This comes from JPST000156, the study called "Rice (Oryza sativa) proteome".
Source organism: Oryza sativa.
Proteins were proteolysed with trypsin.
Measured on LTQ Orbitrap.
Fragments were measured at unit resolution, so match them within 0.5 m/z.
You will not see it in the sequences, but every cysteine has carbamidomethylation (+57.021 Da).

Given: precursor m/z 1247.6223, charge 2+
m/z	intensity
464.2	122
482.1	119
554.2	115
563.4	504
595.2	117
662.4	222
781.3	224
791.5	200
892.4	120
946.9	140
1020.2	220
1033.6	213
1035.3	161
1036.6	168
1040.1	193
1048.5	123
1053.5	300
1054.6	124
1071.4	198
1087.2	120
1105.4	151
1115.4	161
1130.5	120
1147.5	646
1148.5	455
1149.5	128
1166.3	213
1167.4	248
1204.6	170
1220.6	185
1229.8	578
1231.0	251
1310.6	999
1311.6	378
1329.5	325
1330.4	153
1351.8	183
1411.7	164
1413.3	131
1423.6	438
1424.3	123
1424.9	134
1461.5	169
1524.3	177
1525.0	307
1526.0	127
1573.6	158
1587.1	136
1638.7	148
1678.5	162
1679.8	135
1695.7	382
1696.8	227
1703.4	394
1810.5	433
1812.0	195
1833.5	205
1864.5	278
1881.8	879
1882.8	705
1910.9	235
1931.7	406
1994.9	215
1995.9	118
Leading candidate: EGVITIADGNTLYNELEVVEGMK
Assignment confidence: very high
Modifications: none
Error: -0.3 ppm
Intensity explained: 62%
Stretches of unproven order: E1-I4, N10-T11, E15-L16, E20-K23
Matched peaks: 464.2 y4; 563.4 y5; 662.4 y6; 791.5 y7; 1033.6 y9; 1147.5 y10; 1310.6 y11; 1423.6 y12; 1638.7 y14; 1695.7 y15; 1810.5 y16; 1881.8 y17; 1994.9 y18; 1048.5 y19²⁺; 1071.4 b11; 1461.5 b14; 1931.7 b18; 1130.5 y10-NH3; 482.1 b5-H2O; 595.2 b6-H2O; 781.3 b8-H2O; 1053.5 b11-H2O; 1167.4 b12-NH3; 1329.5 b13-H2O; 1573.6 b15-NH3; 1054.6 b11-H2O+i; 1148.5 y10+i; 1311.6 y11+i; 1330.4 b13-H2O+i; 1696.8 y15+i; 1882.8 y17+i; 1995.9 y18+i